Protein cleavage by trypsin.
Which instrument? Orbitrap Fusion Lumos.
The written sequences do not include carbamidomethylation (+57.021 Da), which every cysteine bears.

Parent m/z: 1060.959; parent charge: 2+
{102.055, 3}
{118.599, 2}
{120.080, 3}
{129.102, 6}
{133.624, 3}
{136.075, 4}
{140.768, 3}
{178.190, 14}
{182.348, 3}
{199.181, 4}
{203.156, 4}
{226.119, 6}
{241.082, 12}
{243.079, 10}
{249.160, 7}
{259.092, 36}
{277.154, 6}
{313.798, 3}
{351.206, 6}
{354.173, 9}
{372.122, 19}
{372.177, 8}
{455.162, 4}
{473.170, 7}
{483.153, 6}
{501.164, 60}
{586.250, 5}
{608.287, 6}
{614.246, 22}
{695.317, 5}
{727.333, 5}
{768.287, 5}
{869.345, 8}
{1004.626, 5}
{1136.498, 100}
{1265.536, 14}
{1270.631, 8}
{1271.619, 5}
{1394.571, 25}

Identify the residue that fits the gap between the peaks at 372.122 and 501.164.
It works out to 129.042, which fits glutamate (E) (residue mass 129.043).

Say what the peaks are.
y5+ (768.287); y6+ (869.345); y9+ (1136.498); y10+ (1265.536); y11+ (1394.571); b2+ (243.079); b3+ (372.122); b4+ (501.164); b5+ (614.246); b6+ (727.333); b4-H2O+ (483.153); a4+ (473.170); a5+ (586.250); EE-H2O internal (241.082); EE internal (259.092); EEL internal (372.177); imm. E (102.055)

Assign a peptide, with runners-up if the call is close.
[Gln->pyro-Glu]-QMEELIEEPGLTCCICR
Conf.: firm

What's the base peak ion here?
That's y9+ at m/z 1136.498, in other words the last 9 residues (PGLTCCICR), charge 1+.

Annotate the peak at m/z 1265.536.
The peak at m/z 1265.536 is the ion y10+, which here means the last 10 residues (EPGLTCCICR), charge 1+.

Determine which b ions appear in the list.
b2, b3, b4, b5 and b6.